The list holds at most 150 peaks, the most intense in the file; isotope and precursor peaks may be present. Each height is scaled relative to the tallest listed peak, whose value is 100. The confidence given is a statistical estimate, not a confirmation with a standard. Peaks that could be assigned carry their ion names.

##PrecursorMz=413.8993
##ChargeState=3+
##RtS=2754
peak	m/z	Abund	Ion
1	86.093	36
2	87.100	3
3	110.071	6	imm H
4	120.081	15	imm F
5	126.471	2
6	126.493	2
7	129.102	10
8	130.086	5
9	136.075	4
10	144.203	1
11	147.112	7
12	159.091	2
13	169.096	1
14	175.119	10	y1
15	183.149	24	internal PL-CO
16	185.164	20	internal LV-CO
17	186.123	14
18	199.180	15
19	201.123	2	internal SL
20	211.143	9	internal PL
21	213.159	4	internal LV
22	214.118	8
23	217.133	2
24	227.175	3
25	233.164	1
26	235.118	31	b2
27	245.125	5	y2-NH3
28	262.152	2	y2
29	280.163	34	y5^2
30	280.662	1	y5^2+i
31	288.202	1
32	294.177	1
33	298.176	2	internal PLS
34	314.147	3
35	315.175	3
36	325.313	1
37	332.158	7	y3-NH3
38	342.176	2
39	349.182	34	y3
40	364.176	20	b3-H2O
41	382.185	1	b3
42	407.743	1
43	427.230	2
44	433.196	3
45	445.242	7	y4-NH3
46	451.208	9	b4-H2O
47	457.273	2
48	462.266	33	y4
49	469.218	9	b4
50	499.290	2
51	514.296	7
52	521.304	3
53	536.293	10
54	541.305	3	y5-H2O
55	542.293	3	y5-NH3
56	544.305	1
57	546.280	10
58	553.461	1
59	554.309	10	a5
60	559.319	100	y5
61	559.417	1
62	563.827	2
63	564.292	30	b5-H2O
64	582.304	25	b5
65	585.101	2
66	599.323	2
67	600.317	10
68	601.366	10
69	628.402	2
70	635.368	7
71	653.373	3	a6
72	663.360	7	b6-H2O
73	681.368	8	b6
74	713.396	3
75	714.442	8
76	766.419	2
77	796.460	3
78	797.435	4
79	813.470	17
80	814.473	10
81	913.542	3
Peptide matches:
1. HPFSLVPLSSR, probability 99%
Modifications: none
Chemical formula: C57H90N16O15
Mass error: -0.9 ppm
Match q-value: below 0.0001
Taxon: Sordaria macrospora
Precursor neutral mass: 1238.676 Da
Order taken from the database: H1-P2

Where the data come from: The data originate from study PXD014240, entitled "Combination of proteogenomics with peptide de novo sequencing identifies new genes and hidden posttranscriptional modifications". The sample material stems from Sordaria macrospora. Proteogenomics study refining the genome annotation of the model fungus Sordaria macrospora by combining database searches, six-frame translation and de novo peptide sequencing. Wild-type mycelium was grown in different media (BMM, CM, SWG) and for different times (2 to 7 days) to cover developmental and physiological states, including detection of A-to-I RNA editing events. The sample: strain: R19027 (wild type); genotype: wild type; genome: PRJNA391581; material: mycelium; time: 7 days; medium: BMM liquid medium; method: trypsin digestion, pH 8. Proteolysis: trypsin.